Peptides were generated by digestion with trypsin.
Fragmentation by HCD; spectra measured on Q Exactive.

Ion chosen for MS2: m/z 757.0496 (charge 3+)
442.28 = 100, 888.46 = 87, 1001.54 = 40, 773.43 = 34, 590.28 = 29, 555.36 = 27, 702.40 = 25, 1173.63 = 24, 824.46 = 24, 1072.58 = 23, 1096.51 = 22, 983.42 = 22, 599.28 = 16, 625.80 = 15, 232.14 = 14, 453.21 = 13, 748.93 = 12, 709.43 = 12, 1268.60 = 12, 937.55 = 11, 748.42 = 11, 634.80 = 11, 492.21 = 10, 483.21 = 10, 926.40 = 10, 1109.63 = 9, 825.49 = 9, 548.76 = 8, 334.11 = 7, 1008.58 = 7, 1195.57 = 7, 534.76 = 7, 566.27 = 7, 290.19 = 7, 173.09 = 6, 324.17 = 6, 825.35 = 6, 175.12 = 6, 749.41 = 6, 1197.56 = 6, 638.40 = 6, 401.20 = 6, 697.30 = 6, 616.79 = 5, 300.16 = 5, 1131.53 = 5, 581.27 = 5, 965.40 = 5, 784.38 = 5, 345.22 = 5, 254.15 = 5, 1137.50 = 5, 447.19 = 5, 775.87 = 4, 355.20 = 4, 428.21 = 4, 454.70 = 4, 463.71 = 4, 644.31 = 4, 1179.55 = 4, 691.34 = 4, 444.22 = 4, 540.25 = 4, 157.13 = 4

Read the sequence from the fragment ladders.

Taking the precursor at m/z 757.0496 with its charge of 3+, we get a neutral mass of 2268.127 Da.

y-ion series, C-terminus onward, starting at 19.018 (water plus a proton):
y1 175.12: +156.10 = R
y2 232.14: +57.02 = G
y3 345.22: +113.08 = L/I
y4 442.28: +97.06 = P
y5 555.36: +113.08 = L/I
y6 702.40: +147.04 = M(+15.99)
y7 773.43: +71.03 = A
y8 888.46: +115.03 = D
y9 1001.54: +113.08 = L/I
y10 1072.58: +71.04 = A
y11 1173.63: +101.05 = T
Subtracting the last y ion from MH+: 1095.50 = a gap, left open

For the b series, read from the N-terminus and start from a proton (1.007):
b(n) 324.17: +323.16 = a gap, left open
b(n) 453.21: +129.04 = E
b(n) 697.30: +244.09 = a gap that could be M(+15.99) + P
b(n) 825.35: +128.05 = Q
b(n) 926.40: +101.05 = T
b(n) 983.42: +57.02 = G
b(n) 1096.51: +113.09 = L/I
b(n) 1197.56: +101.05 = T
b(n) 1268.60: +71.04 = A

These singly charged ions give only part of the sequence: [gap 323.16]E[gap 244.09]QTGLTALDAM[Oxidation]LPLGR. I and L are not distinguished.

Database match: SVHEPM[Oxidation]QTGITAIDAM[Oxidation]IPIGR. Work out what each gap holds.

323.16 = SVH (calculated 323.159)
244.09 = PM[Oxidation] (calculated 244.088)
Its calculated mass is 2268.124 Da, and the precursor gives 2268.127.

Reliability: 99%
Peaks accounted for:
internal TA 173.09
y(1) 175.12
y(2) 232.14
internal AID 300.16
b(3) 324.17
internal DAM[Oxidation] 334.11
y(3) 345.22
internal TAID 401.20
y(4) 442.28
internal IDAM[Oxidation] 447.19
b(4) 453.21
b(8)-H2O^2+ 454.70
b(8)^2+ 463.71
b(9)-H2O^2+ 483.21
b(9)^2+ 492.21
b(10)^2+ 548.76
y(5) 555.36
b(11)-H2O^2+ 590.28
b(11)^2+ 599.28
b(12)-H2O^2+ 625.80
b(12)^2+ 634.80
y(6)-CH4SO 638.40
internal PM[Oxidation]QTGI 644.31
b(13)^2+ 691.34
b(6) 697.30
y(6) 702.40
y(7)-CH4SO 709.43
y(7) 773.43
b(15)-NH3^2+ 775.87
b(15)^2+ 784.38
y(8)-CH4SO 824.46
b(7) 825.35
y(8) 888.46
b(8) 926.40
y(9)-CH4SO 937.55
b(9) 983.42
y(9) 1001.54
y(10)-CH4SO 1008.58
y(10) 1072.58
b(10) 1096.51
y(11)-CH4SO 1109.63
y(11) 1173.63
b(11)-H2O 1179.55
b(11) 1197.56
b(12) 1268.60